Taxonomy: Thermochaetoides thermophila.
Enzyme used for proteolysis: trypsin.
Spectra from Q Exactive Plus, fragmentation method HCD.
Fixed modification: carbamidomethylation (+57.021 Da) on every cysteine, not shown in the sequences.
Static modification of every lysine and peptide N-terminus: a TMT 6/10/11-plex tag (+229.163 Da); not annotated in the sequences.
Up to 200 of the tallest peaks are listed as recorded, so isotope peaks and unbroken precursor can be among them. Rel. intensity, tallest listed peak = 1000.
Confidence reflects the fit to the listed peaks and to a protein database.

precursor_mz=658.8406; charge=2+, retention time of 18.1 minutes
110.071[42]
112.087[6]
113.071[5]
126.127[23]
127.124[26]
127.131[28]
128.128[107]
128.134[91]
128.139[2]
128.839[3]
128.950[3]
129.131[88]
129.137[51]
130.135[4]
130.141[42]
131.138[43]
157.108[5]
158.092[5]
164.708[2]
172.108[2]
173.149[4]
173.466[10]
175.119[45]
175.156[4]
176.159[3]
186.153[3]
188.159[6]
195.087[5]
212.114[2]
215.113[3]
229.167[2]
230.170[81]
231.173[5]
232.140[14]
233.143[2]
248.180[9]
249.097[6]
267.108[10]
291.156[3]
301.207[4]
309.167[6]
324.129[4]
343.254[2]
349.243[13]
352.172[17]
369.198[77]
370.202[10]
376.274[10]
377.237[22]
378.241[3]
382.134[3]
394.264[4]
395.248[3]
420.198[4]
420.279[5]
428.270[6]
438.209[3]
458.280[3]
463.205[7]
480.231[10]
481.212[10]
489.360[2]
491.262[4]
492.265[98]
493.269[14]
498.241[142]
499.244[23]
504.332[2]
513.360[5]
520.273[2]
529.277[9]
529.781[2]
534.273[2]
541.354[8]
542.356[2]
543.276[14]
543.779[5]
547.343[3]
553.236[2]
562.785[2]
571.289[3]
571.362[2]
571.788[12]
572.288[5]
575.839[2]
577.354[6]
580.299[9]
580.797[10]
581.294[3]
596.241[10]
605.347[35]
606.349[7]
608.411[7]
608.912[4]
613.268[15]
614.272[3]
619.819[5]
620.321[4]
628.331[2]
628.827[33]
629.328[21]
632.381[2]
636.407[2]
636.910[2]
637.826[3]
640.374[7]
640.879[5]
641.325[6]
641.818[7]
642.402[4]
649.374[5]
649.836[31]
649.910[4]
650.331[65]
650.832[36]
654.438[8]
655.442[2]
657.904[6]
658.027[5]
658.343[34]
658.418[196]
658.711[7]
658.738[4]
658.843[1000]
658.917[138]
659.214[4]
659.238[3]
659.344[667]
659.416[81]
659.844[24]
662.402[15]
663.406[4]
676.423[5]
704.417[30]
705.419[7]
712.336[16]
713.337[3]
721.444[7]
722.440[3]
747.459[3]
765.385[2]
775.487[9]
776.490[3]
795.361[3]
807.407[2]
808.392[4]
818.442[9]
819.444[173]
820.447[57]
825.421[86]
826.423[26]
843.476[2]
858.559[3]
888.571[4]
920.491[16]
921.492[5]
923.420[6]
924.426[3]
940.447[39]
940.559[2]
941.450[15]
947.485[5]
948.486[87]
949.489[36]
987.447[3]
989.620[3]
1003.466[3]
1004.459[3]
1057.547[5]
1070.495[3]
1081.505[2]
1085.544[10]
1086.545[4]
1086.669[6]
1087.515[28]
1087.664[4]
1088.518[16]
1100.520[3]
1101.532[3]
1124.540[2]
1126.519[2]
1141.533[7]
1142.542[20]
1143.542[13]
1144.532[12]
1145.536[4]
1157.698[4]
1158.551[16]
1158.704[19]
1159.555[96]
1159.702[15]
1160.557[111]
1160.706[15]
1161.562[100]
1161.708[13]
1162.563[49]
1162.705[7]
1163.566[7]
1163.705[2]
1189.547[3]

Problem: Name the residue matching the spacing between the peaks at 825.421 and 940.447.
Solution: Spacing 115.026 -> aspartate (D), residue mass 115.027.

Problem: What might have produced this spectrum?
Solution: FDLVDEHGR
ID confidence: 99%

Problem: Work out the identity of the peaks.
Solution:
immonium H: 110.071
immonium R-NH3: 112.087
reporter ion: 126.127
reporter ion: 127.124
reporter ion: 127.131
reporter ion: 128.128
reporter ion: 128.134
reporter ion: 128.139
reporter ion: 129.131
reporter ion: 129.137
reporter ion: 130.135
reporter ion: 130.141
reporter ion: 131.138
y1-H2O: 157.108
y1-NH3: 158.092
y1: 175.119
int HG: 195.087
y2-NH3: 215.113
intact tag: 230.170
intact tag isotope: 231.173
y2: 232.140
y2 isotope: 233.143
int EH-H2O: 249.097
int EH: 267.108
int EHG: 324.129
a1: 349.243
y3-NH3: 352.172
y3: 369.198
y3 isotope: 370.202
b1: 377.237
b1 isotope: 378.241
int DEH: 382.134
y4-H2O: 480.231
y4-NH3: 481.212
b2: 492.265
b2 isotope: 493.269
y4: 498.241
y4 isotope: 499.244
b7-H2O++: 534.273
b7++: 543.276
b7++ isotope: 543.779
b8-H2O++: 562.785
b8++: 571.788
b8++ isotope: 572.288
a3: 577.354
y5-NH3: 596.241
b3: 605.347
b3 isotope: 606.349
y5: 613.268
y5 isotope: 614.272
p-H2O++: 649.836
p-NH3++: 650.331
p-NH3++ isotope: 650.832
p++: 658.843
a4: 676.423
b4: 704.417
b4 isotope: 705.419
y6: 712.336
y6 isotope: 713.337
y7-H2O: 807.407
y7-NH3: 808.392
b5: 819.444
b5 isotope: 820.447
y7: 825.421
y7 isotope: 826.423
a6: 920.491
a6 isotope: 921.492
y8-NH3: 923.420
y8-NH3 isotope: 924.426
y8: 940.447
y8 isotope: 941.450
b6: 948.486
b6 isotope: 949.489
a7: 1057.547
b7: 1085.544
b7 isotope: 1086.545

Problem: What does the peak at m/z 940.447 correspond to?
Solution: You are looking at y8 at m/z 940.447, which corresponds to the last 8 residues (DLVDEHGR), charge 1+.

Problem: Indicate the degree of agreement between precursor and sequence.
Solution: Using the theoretical m/z of 658.8435, one obtains an error of -4.3 ppm.

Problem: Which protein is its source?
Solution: Hydrolase-like protein (CTHT_0049390, G0SB94, Chaetomium thermophilum), residues 836 to 844.